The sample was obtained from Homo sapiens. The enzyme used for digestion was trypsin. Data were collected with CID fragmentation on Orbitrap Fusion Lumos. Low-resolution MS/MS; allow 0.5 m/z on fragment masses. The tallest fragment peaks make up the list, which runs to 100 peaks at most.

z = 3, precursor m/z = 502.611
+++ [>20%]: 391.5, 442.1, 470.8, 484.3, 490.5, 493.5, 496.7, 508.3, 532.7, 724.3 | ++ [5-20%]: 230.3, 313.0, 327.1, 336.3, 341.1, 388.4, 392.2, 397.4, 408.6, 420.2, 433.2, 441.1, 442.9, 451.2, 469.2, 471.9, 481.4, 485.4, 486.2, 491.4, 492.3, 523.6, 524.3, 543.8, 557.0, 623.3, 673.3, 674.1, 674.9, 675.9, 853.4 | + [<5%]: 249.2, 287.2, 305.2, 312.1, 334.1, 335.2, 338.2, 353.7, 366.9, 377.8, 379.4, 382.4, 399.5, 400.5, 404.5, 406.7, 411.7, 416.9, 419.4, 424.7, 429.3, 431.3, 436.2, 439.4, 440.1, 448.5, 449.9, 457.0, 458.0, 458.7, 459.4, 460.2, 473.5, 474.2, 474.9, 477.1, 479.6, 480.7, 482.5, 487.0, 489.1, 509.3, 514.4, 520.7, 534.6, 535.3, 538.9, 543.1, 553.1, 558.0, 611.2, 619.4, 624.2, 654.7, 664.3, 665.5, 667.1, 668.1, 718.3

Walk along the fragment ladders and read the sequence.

Precursor neutral mass is 1504.811 Da (m/z 502.611, charge state 3+).

In the y series, reading runs from the C-terminus and begins at water plus a proton (19.018):
y1 451.2: +432.2 = K(+304.21)
y2 508.3: +57.1 = G
y3 623.3: +115.0 = D
y4 724.3: +101.0 = T
y5 853.4: +129.1 = E
How far from the last y ion to MH+? 652.4 = a gap of unknown composition

From these steps alone: [gap 652.4]ETDGK[+304.2071].

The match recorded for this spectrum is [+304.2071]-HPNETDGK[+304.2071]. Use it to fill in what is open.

652.4 = [+304.2071]-HPN (calculated 652.362)
Its calculated mass is 1504.813 Da, and the precursor gives 1504.811.

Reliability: very strong
Fragment annotation: 532.7 is y7(2+); 496.7 is parent-18(3+); 442.1 is b5(2+) or b1; 484.3 is y6(2+); 391.5 is b4(2+); 508.3 is y2; 724.3 is y4; 623.3 is y3; 433.2 is b5-18(2+) or y1-18; 451.2 is y1; 327.1 is b3(2+); 853.4 is y5; 624.2 is y3 13C; 509.3 is y2 13C